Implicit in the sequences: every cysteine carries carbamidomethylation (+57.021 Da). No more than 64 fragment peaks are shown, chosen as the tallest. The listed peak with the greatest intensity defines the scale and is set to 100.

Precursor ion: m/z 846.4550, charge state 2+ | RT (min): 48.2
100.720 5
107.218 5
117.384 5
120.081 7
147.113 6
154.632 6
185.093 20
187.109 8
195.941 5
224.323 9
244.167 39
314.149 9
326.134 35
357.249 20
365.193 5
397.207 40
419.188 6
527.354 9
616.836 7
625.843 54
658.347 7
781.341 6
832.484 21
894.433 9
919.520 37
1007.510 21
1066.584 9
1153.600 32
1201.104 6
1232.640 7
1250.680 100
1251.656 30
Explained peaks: 147.113: y1, 244.167: y2, 357.249: y3, 527.354: y5, 832.484: y8, 919.520: y9, 1066.584: y10, 1250.680: y12, 625.843: y12^2, 616.836: y12-H2O^2, 326.134: b3-NH3, 185.093: internal PS, 120.081: imm. F
Best hit: QVDVPSFSGTFGILPK (0.99)
Mass error: +1.4 ppm | Share of listed intensity explained: 62% | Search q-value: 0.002 | Protein match: ATP synthase F1 complex delta/epsilon subunit N-terminal domain-containing protein (ANN_15058, A0ABQ8SZ93) | Protein's organism: Periplaneta americana | Observed mass: 1690.895 Da | Residues whose order the peaks leave open: Q1-V4, P5-S6, G9-F11, G12-I13

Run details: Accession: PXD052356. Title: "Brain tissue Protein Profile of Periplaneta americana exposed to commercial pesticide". Organism of origin: Periplaneta americana. Experimental condition: material: brain tissue; treatment: commercial pesticide (Laxman Rekha). The enzyme used for digestion was trypsin. These are HCD spectra acquired on Q Exactive.